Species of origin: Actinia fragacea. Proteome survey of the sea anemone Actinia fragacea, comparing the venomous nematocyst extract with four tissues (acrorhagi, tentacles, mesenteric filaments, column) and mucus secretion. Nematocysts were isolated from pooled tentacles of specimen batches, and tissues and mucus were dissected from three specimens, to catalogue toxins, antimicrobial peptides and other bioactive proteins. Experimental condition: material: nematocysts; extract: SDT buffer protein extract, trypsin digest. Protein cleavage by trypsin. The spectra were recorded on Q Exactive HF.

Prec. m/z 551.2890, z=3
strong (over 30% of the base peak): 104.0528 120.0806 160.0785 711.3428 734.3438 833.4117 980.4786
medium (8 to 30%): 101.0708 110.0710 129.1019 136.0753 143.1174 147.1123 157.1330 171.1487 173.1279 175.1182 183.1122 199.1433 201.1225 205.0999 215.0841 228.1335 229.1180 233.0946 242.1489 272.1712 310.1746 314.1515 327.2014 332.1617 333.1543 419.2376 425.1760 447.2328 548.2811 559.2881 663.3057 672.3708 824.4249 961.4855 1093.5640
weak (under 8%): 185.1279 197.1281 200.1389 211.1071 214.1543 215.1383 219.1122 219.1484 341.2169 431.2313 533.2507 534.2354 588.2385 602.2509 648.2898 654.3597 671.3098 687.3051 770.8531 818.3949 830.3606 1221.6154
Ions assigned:
y1 147.1123
y2 310.1746
y3 447.2328
y4 548.2811
y5 663.3057
y6 734.3438
y7 833.4117
y8 980.4786
y9 1093.5640
y10 1221.6154
b2 233.0946
b3 332.1617
b4 431.2313
b5 559.2881
b6 672.3708
y1-H2O 129.1019
b2-H2O 215.0841
b3-H2O 314.1515
b6-H2O 654.3597
a2 205.0999
internal VV-CO 171.1487
internal TV-CO 173.1279
internal TV-H2O 183.1122
internal VV 199.1433
internal VQ-CO 200.1389
internal TV 201.1225
internal QI-CO 214.1543
internal VQ 228.1335
internal QI 242.1489
internal VVQ 327.2014
internal VQI 341.2169
internal ADTH 425.1760
immonium Q 101.0708
immonium M 104.0528
immonium H 110.0710
immonium F 120.0806
immonium Y 136.0753
Proposed peptide: MTVVQIFVADTHYK
Confidence: 99%
Formula: C76H118N18O21S
Monoisotopic mass: 1650.8440 Da
Error: +0.7 ppm
Explained intensity: 70%
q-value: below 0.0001
Probable second peptide in the scan: IDTSEFHIPEFYR (3+), giving y1 175.1182, b2 229.1180, y5 711.3428, y6 824.4249, b7 830.3606, y7 961.4855